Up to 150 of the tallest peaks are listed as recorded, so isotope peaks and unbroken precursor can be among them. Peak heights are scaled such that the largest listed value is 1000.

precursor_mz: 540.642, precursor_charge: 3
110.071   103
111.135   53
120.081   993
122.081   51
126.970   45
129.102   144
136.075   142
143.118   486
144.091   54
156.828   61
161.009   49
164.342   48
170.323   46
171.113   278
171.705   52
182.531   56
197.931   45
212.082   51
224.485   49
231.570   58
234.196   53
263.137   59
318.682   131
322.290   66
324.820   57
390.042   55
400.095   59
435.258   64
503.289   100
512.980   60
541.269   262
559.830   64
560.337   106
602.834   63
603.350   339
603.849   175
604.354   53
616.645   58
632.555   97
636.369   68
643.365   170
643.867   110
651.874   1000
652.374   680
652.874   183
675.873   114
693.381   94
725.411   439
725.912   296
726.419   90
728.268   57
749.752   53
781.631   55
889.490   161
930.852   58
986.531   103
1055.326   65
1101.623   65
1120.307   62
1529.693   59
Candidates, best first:
#1 AVFPSIVGRPRHQGV [90%]
Formula: C73H118N24O18; Calculated mass: 1618.9056 Da; Explained intensity: 65%; Backbone bonds with an ion: 6 of 14; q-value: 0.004
Peak identities:
* 693.381 = y6
* 503.289 = y9^2
* 559.830 = y10^2
* 603.350 = y11^2
* 651.874 = y12^2
* 725.411 = y13^2
* 171.113 = b2
* 1101.623 = y10-17
* 643.365 = y12-17^2
* 143.118 = a2
* 110.071 = imm H
* 120.081 = imm F
* 603.849 = y11^2 M+1
* 604.354 = y11^2 M+2
* 643.867 = y12-17^2 M+1
* 652.374 = y12^2 M+1
* 652.874 = y12^2 M+2
* 725.912 = y13^2 M+1
* 726.419 = y13^2 M+2

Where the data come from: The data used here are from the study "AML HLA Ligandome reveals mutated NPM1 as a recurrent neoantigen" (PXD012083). Biological source: Homo sapiens. Conditions of this sample: material: peripheral blood mononuclear cells; clinical group: acute myeloid leukemia; extract: HLA-bound peptides (immunoprecipitation). These are peptides measured without any protease digest. Precursors were fragmented using HCD.